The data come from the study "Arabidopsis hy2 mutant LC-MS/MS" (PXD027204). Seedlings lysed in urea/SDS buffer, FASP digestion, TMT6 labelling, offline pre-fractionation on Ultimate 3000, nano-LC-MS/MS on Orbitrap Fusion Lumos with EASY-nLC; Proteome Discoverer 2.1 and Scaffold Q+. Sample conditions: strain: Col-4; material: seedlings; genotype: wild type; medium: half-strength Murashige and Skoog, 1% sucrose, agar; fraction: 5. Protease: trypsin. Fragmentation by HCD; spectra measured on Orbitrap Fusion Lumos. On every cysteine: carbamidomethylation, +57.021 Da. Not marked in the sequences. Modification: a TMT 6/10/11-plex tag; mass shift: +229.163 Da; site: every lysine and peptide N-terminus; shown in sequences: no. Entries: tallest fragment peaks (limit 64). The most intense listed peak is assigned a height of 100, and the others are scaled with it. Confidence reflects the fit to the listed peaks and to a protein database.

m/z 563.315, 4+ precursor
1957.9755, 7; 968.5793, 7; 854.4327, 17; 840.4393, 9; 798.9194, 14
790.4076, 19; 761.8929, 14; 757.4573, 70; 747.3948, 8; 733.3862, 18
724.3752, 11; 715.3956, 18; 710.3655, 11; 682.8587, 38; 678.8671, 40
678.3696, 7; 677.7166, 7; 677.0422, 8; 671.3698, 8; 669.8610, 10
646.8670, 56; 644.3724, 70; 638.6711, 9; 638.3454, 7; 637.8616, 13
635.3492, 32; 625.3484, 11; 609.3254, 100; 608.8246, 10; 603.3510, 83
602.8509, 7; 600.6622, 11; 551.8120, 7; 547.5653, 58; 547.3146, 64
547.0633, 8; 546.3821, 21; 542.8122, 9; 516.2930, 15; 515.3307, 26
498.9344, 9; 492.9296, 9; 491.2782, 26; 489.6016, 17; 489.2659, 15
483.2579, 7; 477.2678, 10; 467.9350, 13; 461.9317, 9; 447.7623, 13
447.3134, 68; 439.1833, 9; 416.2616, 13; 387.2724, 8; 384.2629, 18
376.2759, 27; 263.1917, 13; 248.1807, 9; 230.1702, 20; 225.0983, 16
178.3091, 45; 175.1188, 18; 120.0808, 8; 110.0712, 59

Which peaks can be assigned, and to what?
imm. H 110.0712
y1 175.1188
intact tag 230.1702
y3 387.2724
b3++ 416.2616
int PPED 439.1833
y7++ 447.7623
y8++ 491.2782
y4 515.3307
p-CH4SO++++ 547.3146
p-CH4SO++++ isotope 547.5653
y14+++ 625.3484
b7++ 635.3492
y5 644.3724
b8-H2O++ 669.8610
b8++ 678.8671
y12++ 710.3655
b9++ 747.3948
y6 757.4573

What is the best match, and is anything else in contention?
1. M(+15.99)PKPPEDSHLEQIVR, probability 0.99

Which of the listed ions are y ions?
y1, y3, y4, y5, y6, y7, y8, y12 and y14.

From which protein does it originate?
Acetolactate synthase, chloroplastic (ALS, P17597), residues 280 to 294 (shared; other genes: 3).

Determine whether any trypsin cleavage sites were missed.
None present.

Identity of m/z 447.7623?
m/z 447.7623 is identified as y7++, representing the last 7 residues (HLEQIVR), charge 2+.